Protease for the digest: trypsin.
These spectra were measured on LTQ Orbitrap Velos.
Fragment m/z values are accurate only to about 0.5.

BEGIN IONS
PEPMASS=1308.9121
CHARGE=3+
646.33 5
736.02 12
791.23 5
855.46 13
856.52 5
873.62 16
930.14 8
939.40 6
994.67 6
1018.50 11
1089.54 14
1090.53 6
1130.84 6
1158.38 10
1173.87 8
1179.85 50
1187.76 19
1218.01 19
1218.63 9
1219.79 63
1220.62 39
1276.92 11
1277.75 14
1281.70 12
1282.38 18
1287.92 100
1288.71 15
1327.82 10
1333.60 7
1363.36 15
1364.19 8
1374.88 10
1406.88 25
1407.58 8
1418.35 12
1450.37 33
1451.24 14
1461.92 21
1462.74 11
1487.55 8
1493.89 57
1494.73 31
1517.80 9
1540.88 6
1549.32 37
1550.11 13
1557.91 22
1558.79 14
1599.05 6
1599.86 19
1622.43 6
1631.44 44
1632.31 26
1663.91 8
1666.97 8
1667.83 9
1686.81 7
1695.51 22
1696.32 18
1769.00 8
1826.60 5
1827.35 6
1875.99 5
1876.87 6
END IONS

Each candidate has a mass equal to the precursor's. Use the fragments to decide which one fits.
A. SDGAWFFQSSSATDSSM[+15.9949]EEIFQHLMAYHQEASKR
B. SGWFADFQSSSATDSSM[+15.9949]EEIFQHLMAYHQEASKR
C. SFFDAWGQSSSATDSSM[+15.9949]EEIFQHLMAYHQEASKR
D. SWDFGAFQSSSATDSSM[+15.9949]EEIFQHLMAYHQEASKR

Selected: D, SWDFGAFQSSSATDSSM[+15.9949]EEIFQHLMAYHQEASKR. Matching the b and y ions to the spectrum gives 24 for A, 24 for B, 23 for C and 28 for D.

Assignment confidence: 99%
Matched peaks: b6-H2O = 646.33; y12++ = 736.02; y7 = 855.46; y7 isotope = 856.52; y14++ = 873.62; y15++ = 930.14; b8 = 939.40; y16++ = 994.67; y8 = 1018.50; y9 = 1089.54; y30+++ = 1130.84; y31+++ = 1179.85; y32+++ = 1218.01; y20++ = 1219.79; y21++ = 1276.92; b23-H2O++ or b23-NH3++ = 1287.92; y22++ = 1327.82; y11 = 1333.60; y23++ = 1363.36; y24++ = 1406.88; y25++ = 1450.37; b14 = 1487.55; y26++ = 1493.89; y27++ = 1557.91; y28-H2O++ = 1622.43; y28++ = 1631.44; y29++ = 1666.97; y30++ = 1695.51; y31++ = 1769.00; y32++ = 1826.60; b33++ = 1875.99